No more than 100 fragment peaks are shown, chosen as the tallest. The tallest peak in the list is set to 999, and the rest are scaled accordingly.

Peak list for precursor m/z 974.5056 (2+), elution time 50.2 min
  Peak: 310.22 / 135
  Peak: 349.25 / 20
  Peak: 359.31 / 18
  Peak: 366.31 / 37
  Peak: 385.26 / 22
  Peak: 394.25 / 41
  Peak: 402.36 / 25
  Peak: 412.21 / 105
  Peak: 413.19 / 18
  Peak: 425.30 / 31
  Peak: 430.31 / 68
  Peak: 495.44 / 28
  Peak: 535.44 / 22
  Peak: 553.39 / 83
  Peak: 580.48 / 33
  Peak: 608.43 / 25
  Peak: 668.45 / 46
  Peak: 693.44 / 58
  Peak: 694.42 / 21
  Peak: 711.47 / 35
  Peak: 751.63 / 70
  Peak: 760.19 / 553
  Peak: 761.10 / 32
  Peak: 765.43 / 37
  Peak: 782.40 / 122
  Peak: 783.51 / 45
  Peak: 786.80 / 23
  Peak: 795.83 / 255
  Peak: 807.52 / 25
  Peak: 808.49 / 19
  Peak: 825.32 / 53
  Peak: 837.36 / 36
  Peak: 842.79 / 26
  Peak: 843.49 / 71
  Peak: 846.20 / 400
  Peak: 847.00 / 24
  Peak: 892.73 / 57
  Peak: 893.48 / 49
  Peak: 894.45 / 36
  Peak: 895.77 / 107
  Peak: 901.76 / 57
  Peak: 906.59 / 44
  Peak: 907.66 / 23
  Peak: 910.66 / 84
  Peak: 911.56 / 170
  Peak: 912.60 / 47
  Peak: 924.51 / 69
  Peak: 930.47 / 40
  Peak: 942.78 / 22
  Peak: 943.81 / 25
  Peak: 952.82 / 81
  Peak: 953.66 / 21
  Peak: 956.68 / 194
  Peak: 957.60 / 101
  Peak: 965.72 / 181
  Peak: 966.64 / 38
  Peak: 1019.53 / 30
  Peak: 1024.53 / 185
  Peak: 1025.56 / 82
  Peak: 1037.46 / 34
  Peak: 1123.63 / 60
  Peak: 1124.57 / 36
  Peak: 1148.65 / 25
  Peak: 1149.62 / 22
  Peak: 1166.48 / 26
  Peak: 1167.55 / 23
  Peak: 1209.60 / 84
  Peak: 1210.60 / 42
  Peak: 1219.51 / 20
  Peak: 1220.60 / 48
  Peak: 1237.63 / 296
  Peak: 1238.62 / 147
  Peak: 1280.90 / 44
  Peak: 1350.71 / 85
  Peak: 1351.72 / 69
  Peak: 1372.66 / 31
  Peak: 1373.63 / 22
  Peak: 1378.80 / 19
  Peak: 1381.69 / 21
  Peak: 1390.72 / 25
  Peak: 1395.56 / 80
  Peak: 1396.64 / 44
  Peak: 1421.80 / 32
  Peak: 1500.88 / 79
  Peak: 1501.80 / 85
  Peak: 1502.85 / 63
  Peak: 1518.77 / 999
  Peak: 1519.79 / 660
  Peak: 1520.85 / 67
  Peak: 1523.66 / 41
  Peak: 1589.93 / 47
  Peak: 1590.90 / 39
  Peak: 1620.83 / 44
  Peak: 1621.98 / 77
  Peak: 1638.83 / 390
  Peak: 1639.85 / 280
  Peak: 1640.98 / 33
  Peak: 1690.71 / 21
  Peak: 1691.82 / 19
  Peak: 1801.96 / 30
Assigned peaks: {"y2": 310.22, "b4": 359.31, "a5": 402.36, "b5-H2O": 412.21, "y3": 425.30, "b5": 430.31, "y4": 553.39, "b7-H2O": 580.48, "y5": 668.45, "b8-H2O": 693.44, "b8": 711.47, "y13^2": 760.19, "y6-NH3": 765.43, "y6": 782.40, "y6 M+1": 783.51, "y14^2": 795.83, "b9-H2O": 807.52, "y15^2": 846.20, "y7-H2O": 893.48, "y16^2": 895.77, "b10-H2O": 906.59, "y7": 911.56, "y7 M+1": 912.60, "b10": 924.51, "precursor-H2O^2": 965.72, "b11-H2O": 1019.53, "y8": 1024.53, "y8 M+1": 1025.56, "y9": 1123.63, "y9 M+1": 1124.57, "b12-H2O": 1148.65, "y10-NH3": 1220.60, "y10": 1237.63, "y10 M+1": 1238.62, "y11": 1350.71, "y11 M+1": 1351.72, "b14-NH3": 1378.80, "y12": 1421.80, "y13-H2O": 1500.88, "y13-NH3": 1501.80, "y13-NH3 M+1": 1502.85, "y13": 1518.77, "y13 M+1": 1519.79, "y14": 1589.93, "y14 M+1": 1590.90, "b16-H2O": 1620.83, "b16": 1638.83, "b16 M+1": 1639.85, "b17": 1801.96}
Candidate sequences:
- TGVTAPAINVIENDKDYK | very high
Modifications: none
Chemical formula: C85H138N22O30
Monoisotopic mass: 1946.9949 Da
Error: +0.9 ppm
From protein: Hsp20/alpha crystallin family protein (DW011_06320, A0A0P0FDI3)
Residues: 27-44
Species: Bacteroides thetaiotaomicron
Measured neutral mass: 1946.997 Da
Order not shown by the fragments: T1-G2

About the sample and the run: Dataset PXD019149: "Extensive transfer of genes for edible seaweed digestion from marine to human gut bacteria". Organism(s): Bacteroides thetaiotaomicron. Recorded for this sample: strain: 3731. The digest was prepared with trypsin. Recorded with CID fragmentation (instrument: LTQ Orbitrap Classic). The fragment scans are low resolution (about ±0.5 m/z).